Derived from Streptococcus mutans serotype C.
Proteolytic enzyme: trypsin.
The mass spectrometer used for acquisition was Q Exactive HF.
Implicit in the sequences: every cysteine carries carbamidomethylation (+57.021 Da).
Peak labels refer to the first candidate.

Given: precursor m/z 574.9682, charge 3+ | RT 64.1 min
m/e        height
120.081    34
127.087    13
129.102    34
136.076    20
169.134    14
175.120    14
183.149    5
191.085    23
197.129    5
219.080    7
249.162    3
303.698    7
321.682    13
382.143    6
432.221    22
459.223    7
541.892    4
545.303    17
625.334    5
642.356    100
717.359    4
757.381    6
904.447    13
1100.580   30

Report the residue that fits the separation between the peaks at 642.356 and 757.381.
Measured gap 115.025 versus residue mass 115.027: a match to aspartate (D).

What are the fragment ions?
175.12  y1
432.22  y3
545.30  y4
642.36  y5
321.68  y5 2+
757.38  y6
904.45  y7
1100.58  y9
219.08  b2
382.14  b3
625.33  y5-NH3
191.09  a2
169.13  int. PV-CO
197.13  int. PV
459.22  int. PVFD
120.08  Imm-F
136.08  Imm-Y

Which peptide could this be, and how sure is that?
1. M[+15.9949]AYLKPVFDPIQER | 0.99

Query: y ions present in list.
y1, y3, y4, y5, y6, y7 and y9.

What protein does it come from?
Membrane protein insertase YidC 2 (yidC2, Q8DSP8), residues 94 to 107.